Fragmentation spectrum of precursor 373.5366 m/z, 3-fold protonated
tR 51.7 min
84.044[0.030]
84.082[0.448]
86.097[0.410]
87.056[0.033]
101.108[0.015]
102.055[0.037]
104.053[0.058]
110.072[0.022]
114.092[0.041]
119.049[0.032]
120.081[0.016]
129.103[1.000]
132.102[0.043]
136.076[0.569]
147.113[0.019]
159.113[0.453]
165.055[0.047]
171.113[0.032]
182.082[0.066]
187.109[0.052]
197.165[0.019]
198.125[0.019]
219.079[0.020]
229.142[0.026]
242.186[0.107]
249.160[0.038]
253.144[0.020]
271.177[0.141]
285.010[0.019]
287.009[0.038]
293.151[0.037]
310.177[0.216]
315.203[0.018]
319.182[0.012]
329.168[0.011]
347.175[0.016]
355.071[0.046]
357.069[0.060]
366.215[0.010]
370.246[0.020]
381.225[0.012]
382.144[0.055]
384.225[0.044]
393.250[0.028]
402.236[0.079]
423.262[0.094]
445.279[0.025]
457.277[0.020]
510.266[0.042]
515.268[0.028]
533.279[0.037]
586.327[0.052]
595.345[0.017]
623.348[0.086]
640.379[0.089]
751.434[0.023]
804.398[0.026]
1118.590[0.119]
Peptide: SVKSMYLKY
Match confidence: 0.99
Not ruled out: nothing close
Mods: none
Molecular formula: C52H83N11O14S
Calculated monoisotopic mass: 1117.5842 Da
Error: +3.4 ppm
Cleavages seen: 7 of 8
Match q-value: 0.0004
From protein: Sacsin (SACS, Q9NZJ4)
Location: 1689-1697
Taxon: Homo sapiens
Precursor neutral mass: 1117.588 Da
Order not fixed by the main ion series: S1-V2
Explained peaks:
* 84.082 = imm K-NH3
* 86.097 = imm L/I
* 101.108 = imm K
* 104.053 = imm M
* 136.076 = imm Y
* 159.113 = a2
* 182.082 = y1
* 187.109 = b2
* 219.079 = SM internal
* 242.186 = LK internal
* 293.151 = y2-NH3
* 310.177 = y2
* 315.203 = b3
* 329.168 = KSM-H2O internal
* 347.175 = KSM internal
* 382.144 = SMY internal
* 384.225 = b4-H2O
* 402.236 = b4
* 423.262 = y3
* 515.268 = b5-H2O
* 533.279 = b5
* 586.327 = y4
* 804.398 = y6
* 1118.590 = precursor

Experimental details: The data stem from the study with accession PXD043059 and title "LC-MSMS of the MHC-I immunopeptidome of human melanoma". The specimen is from Homo sapiens. Conditions of this sample: extract: MHC class I immunoprecipitated peptides. Was there a digestion step? No, the peptides were measured without protease treatment. Run on orbitrap.